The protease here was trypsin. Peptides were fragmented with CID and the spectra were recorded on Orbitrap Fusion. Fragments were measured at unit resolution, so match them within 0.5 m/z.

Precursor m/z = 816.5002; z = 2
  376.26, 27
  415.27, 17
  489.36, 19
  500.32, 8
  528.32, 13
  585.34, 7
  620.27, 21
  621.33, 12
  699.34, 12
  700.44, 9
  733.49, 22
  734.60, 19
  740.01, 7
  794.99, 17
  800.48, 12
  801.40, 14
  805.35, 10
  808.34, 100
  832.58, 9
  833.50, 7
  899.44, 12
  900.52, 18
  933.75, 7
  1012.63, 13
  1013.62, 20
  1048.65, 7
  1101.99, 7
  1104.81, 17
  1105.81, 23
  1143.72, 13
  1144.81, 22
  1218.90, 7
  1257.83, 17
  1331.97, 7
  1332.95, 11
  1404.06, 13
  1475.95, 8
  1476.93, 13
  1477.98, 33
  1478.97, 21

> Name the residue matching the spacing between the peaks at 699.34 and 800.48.
A gap of 101.14 fits threonine (T), residue mass 101.05.

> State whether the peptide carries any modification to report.
Yes. Modification(s): a TMT 6/10/11-plex tag on the N-terminus and a TMT 6/10/11-plex tag on K11.

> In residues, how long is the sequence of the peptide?
Residue count: 11.

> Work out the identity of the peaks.
376.26 = y1 +K(+229.16) | 489.36 = y2 +L | 620.27 = y3 +M | 733.49 = y4 +L | 832.58 = y5 +V | 933.75 = y6 +T | 1104.81 = y8 +GN | 1331.97 = y10 +NL | 415.27 = b2 +(+229.16)-AN | 528.32 = b3 +L | 585.34 = b4 +G | 699.34 = b5 +N | 800.48 = b6 +T | 899.44 = b7 +V | 1012.63 = b8 +L | 1143.72 = b9 +M | 500.32 = a3 | 808.34 = precursor-NH3 2+

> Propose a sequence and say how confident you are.
(+229.16)-ANLGNTVLMLK(+229.16) (confidence 99%)

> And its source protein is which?
RNA helicase (PAPYR_216, A0ABQ8UV61), residues 860 to 870.

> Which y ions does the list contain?
y1, y2, y3, y4, y5, y6, y8 and y10.

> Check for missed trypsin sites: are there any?
Zero.

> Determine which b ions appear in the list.
b2, b3, b4, b5, b6, b7, b8 and b9.